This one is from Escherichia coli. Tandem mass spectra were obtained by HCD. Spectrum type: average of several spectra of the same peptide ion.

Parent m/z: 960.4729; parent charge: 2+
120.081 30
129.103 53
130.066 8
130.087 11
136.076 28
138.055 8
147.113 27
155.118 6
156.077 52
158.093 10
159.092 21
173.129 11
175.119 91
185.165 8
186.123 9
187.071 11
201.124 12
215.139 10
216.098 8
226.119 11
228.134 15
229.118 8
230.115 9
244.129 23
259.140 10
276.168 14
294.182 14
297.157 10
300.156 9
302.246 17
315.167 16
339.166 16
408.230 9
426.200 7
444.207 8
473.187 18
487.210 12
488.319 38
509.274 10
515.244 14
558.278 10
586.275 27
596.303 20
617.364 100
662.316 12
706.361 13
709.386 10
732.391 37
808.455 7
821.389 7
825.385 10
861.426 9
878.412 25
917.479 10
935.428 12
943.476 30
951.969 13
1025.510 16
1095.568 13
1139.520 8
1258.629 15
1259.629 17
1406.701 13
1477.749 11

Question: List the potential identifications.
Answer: {"KDAEAFYASEVLSTNFK": 0.99}

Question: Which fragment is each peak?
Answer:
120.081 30 imm. F
129.103 53 y1-H2O
130.066 8 unknown
130.087 11 y1-NH3
136.076 28 imm. Y
138.055 8 unknown
147.113 27 y1
155.118 6 unknown
156.077 52 unknown
158.093 10 unknown
159.092 21 unknown
173.129 11 unknown
175.119 91 unknown
185.165 8 unknown
186.123 9 unknown
187.071 11 unknown
201.124 12 unknown
215.139 10 unknown
216.098 8 unknown
226.119 11 b2-H2O
228.134 15 unknown
229.118 8 unknown
230.115 9 unknown
244.129 23 b2
259.140 10 unknown
276.168 14 y2-H2O
294.182 14 y2
297.157 10 b3-H2O
300.156 9 unknown
302.246 17 unknown
315.167 16 b3
339.166 16 unknown
408.230 9 y3
426.200 7 b4-H2O
444.207 8 b4
473.187 18 unknown
487.210 12 unknown
488.319 38 unknown
509.274 10 y4
515.244 14 b5
558.278 10 unknown
586.275 27 unknown
596.303 20 y5
617.364 100 unknown
662.316 12 b6
706.361 13 unknown
709.386 10 y6
732.391 37 unknown
808.455 7 y7
821.389 7 unknown
825.385 10 b7
861.426 9 unknown
878.412 25 b8-H2O
917.479 10 unknown
935.428 12 unknown
943.476 30 unknown
951.969 13 prec-NH3^2
1025.510 16 unknown
1095.568 13 y10
1139.520 8 unknown
1258.629 15 y11
1259.629 17 y11 13C
1406.701 13 unknown
1477.749 11 unknown